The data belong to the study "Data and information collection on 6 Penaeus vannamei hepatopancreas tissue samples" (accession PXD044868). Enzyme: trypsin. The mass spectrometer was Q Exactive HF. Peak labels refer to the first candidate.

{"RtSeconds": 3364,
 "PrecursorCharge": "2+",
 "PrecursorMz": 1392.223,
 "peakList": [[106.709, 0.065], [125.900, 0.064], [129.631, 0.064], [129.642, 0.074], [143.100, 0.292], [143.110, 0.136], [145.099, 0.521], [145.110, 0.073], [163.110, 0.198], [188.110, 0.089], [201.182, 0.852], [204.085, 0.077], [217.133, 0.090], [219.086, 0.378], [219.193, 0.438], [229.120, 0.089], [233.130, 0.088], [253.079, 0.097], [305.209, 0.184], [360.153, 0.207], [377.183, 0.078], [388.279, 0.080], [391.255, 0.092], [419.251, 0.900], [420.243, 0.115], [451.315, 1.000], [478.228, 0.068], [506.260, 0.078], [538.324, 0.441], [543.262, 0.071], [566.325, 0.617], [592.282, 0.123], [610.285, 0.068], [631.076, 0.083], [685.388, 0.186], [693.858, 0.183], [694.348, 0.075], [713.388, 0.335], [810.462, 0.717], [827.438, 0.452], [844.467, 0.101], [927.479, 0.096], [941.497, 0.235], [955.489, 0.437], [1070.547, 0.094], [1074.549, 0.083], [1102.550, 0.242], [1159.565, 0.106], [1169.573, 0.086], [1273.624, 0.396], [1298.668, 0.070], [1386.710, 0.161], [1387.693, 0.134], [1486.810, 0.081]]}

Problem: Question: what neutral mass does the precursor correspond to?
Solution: Neutral mass = 2 × (m/z − 1.00728) = 2782.431 Da.

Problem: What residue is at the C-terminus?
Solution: It is lysine (K).

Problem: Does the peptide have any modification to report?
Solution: Yes, specifically an iTRAQ 8-plex tag on the N-terminus and an iTRAQ 8-plex tag on K18.

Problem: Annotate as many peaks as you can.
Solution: y1 451.315, y4 810.462, y5 941.497, y6 1070.547, y8 1298.668, b1 419.251, b2 566.325, b3 713.388, b4 827.438, b5 955.489, b6 1102.550, b7 1159.565, b8 1273.624, b9 1386.710, a1 391.255, a2 538.324, a3 685.388, internal PFD 360.153, tag ion 305.209

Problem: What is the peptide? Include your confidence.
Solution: (itraq8)-NFFNQFGNIVEVEMPFDK(itraq8)
Confidence: very high, 99%

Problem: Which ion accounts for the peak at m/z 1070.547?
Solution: Identity of m/z 1070.547: y6 - the last 6 residues (EMPFDK), charge 1+.